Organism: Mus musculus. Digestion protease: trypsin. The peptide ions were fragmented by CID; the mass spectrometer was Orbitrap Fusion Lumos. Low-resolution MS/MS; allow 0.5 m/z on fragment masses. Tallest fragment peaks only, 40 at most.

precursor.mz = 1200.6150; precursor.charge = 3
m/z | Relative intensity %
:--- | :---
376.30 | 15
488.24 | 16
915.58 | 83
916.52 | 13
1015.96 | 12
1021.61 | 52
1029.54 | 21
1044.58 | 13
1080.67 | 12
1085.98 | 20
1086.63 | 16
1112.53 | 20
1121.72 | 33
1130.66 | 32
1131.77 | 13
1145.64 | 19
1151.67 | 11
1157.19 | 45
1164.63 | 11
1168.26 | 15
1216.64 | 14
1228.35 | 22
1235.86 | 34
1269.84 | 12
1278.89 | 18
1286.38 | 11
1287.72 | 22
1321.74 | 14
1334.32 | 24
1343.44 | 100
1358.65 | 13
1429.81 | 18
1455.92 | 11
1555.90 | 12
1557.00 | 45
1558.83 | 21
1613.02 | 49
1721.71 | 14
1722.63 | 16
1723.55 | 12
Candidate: (+229.16)-EEPASGSAATPAAAEK(+229.16)DEAAAATEPGAGAADK(+229.16) (near certain)
Modifications: a TMT 6/10/11-plex tag on the N-terminus, a TMT 6/10/11-plex tag on K16 and a TMT 6/10/11-plex tag on K32 | Calculated monoisotopic mass: 3598.8207 Da | Mass error: +0.7 ppm | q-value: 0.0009 | From protein: Myristoylated alanine-rich C-kinase substrate (Marcks, P26645) | Taxon: Mus musculus | Precursor neutral mass: 3598.823 Da | Order not fixed by the main ion series: E1-E2, P3-A8, P11-A12, K16-D17, P25-A27, G28-D31
Marked peaks: 376.30 [y1]; 488.24 [b2]; 915.58 [y8]; 916.52 [y8 M+1]; 1015.96 [y17^2]; 1021.61 [b17^2]; 1029.54 [b9]; 1044.58 [y9]; 1080.67 [y18^2]; 1085.98 [b18^2]; 1112.53 [b10-18 or b19-18^2]; 1121.72 [b19^2]; 1130.66 [b10]; 1131.77 [b10 M+1]; 1145.64 [y10]; 1151.67 [y20^2]; 1157.19 [b20^2]; 1216.64 [y11]; 1228.35 [b22^2]; 1235.86 [y22^2]; 1269.84 [b23-18^2]; 1278.89 [b23^2]; 1286.38 [y23^2]; 1287.72 [y12]; 1321.74 [y24^2]; 1334.32 [b24-18^2]; 1343.44 [b24^2]; 1358.65 [y13]; 1429.81 [y14]; 1455.92 [b27^2]; 1557.00 [y30^2]; 1558.83 [y15]; 1613.02 [b31^2]